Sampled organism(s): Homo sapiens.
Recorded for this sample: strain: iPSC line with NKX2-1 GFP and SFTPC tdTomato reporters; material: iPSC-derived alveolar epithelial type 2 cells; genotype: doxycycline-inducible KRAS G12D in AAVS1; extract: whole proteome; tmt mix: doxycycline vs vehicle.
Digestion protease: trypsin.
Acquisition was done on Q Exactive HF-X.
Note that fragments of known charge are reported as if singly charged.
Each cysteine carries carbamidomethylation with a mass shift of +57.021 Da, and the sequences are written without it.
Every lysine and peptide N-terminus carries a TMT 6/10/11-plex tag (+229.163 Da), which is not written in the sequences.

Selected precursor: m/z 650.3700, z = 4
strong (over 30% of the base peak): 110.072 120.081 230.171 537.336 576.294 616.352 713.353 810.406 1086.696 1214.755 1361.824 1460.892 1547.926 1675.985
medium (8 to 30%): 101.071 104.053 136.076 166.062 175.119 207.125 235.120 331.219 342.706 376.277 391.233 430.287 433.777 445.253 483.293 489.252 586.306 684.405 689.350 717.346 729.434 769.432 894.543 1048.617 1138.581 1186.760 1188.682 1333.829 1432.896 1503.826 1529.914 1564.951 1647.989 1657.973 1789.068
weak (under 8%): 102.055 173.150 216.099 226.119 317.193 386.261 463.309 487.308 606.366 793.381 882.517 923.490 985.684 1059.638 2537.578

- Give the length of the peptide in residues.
  19 amino acid residues.

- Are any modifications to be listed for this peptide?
  No modifications to list.

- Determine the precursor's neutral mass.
  It is 2597.451 Da, since (m/z − 1.00728) × 4 gives that value.

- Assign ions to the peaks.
  imm. Q = 101.07; imm. E = 102.06; imm. M = 104.05; imm. H = 110.07; imm. F = 120.08; y1 = 175.12; internal PH-28 = 207.13; internal SQ = 216.10; cleaved tag = 230.17; internal PH = 235.12; y3 = 317.19; b1 = 331.22; b2 = 430.29; y4 = 445.25; b3 = 487.31; y5 = 576.29; b4 = 616.35; y6 = 713.35; b5 = 729.43; y7-17 = 793.38; y7 = 810.41; y8 = 923.49; b6 = 1086.70; y10 = 1138.58; a7 = 1186.76; b7 = 1214.76; a8 = 1333.83; b8 = 1361.82; a9 = 1432.90; b9 = 1460.89; b10-18 = 1529.91; b10 = 1547.93; a11 = 1647.99; b11-18 = 1657.97; b11 = 1675.99; b12 = 1789.07

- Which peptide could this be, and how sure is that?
  TVGEIKQFVSQLPHMQAAR
Confidence in the match: 0.99